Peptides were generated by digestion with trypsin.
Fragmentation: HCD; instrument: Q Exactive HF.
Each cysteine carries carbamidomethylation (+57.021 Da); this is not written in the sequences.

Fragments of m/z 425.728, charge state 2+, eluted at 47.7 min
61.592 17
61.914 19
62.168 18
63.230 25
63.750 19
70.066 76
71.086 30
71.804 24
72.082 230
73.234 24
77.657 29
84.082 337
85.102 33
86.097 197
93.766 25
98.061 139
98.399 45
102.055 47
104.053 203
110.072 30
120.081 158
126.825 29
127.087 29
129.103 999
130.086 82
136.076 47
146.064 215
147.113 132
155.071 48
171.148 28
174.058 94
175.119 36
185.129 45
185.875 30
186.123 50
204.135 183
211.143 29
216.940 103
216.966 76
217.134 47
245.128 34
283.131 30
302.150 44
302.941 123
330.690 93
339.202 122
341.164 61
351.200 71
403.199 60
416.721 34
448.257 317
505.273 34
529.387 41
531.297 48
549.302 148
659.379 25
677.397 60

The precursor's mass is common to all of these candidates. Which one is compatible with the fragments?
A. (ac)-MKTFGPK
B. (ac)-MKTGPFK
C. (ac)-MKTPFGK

Choice C ((ac)-MKTPFGK).

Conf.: almost certain, 99%
Identified fragments:
mz,ion
147.11,y(1)
204.14,y(2)
351.20,y(3)
448.26,y(4)
549.30,y(5)
677.40,y(6)
339.20,y(6)^2+
174.06,b(1)
302.15,b(2)
403.20,b(3)
129.10,y(1)-H2O
130.09,y(1)-NH3
186.12,y(2)-H2O
531.30,y(5)-H2O
659.38,y(6)-H2O
330.69,y(6)-NH3^2+
146.06,a(1)
416.72,prec-H2O^2+
217.13,int(PF-CO)
245.13,int(PF)
70.07,immonium P
84.08,immonium K-NH3
104.05,immonium M
120.08,immonium F